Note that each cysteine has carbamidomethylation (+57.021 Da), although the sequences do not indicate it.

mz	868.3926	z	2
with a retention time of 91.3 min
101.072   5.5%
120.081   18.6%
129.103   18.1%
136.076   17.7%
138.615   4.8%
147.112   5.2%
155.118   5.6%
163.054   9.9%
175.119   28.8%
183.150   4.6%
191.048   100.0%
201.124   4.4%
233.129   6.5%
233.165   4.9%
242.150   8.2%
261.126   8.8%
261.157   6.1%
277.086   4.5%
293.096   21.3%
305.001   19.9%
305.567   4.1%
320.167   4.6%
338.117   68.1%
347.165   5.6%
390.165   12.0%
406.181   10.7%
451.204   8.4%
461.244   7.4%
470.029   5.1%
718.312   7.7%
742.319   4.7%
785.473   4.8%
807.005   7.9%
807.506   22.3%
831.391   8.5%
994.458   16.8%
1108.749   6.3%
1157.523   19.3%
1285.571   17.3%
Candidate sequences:
- [+43.0058]-M[+15.9949]FLQYYLNEQGDR (0.99)
PTMs: carbamylation on the N-terminus and oxidation on M1
Mass error: +2.0 ppm
Explained intensity: 63%
Backbone bonds with an ion: 9 of 12
Neutral mass: 1734.771 Da
Order not shown by the fragments: N8-Q10, G11-D12
Peak identities: b(1) 191.048, b(2) 338.117, y(1) 175.119, y(9) 1157.523, F immonium 120.081, Y immonium 136.076, y(10) 1285.571, y(8) 994.458, a(1) 163.054, y(7) 831.391, b(3) 451.204, internal-LQ 242.150, y(6) 718.312, y(3) 347.165, Q immonium 101.072, b(5) 742.319

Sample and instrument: In terms of species, the sample is from Homo sapiens. Enzyme: trypsin. Fragmentation by HCD.